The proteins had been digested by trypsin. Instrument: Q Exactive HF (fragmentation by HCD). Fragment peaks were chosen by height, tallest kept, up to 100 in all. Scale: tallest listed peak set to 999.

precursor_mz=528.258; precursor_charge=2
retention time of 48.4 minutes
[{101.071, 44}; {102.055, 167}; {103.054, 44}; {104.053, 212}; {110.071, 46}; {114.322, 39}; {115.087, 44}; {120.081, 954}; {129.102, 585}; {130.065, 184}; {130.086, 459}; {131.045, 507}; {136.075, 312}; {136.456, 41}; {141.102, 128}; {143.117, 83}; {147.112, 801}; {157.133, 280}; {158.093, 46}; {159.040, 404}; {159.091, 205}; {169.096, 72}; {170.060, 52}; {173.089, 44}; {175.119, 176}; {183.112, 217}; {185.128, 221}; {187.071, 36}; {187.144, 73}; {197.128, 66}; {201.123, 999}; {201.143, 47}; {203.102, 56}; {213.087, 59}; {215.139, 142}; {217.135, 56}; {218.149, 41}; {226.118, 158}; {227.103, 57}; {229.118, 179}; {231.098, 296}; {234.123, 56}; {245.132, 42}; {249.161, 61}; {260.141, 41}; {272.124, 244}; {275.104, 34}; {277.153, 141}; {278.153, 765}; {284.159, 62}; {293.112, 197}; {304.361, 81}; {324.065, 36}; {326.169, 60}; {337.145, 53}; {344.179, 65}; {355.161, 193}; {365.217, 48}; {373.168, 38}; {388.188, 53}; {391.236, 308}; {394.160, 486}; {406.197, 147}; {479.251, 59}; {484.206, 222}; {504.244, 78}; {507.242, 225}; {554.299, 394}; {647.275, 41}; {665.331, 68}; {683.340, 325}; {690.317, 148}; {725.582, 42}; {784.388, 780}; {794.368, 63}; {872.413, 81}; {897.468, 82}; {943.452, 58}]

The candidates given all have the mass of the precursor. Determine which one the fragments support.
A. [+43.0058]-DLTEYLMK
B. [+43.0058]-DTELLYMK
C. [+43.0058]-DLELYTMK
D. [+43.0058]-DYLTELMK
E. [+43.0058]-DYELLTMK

Candidate A.

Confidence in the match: fairly high
Assignments: 102.055 -> imm E | 104.053 -> imm M | 129.102 -> y1-H2O | 130.086 -> y1-NH3 | 131.045 -> a1 | 136.075 -> imm Y | 147.112 -> y1 | 159.040 -> b1 | 187.144 -> internal LT-CO | 197.128 -> internal LT-H2O | 203.102 -> internal TE-CO | 213.087 -> internal TE-H2O | 215.139 -> internal LT | 217.135 -> internal LM-CO | 231.098 -> internal TE | 245.132 -> internal LM | 249.161 -> internal YL-CO | 260.141 -> y2-H2O | 272.124 -> b2 | 275.104 -> internal EY-H2O | 277.153 -> internal YL | 278.153 -> y2 | 293.112 -> internal EY | 326.169 -> internal LTE-H2O | 344.179 -> internal LTE | 355.161 -> b3-H2O | 373.168 -> b3 | 388.188 -> internal EYL-H2O | 391.236 -> y3 | 394.160 -> internal TEY | 406.197 -> internal EYL | 484.206 -> b4-H2O | 507.242 -> internal LTEY | 554.299 -> y4 | 665.331 -> y5-H2O | 683.340 -> y5 | 784.388 -> y6 | 897.468 -> y7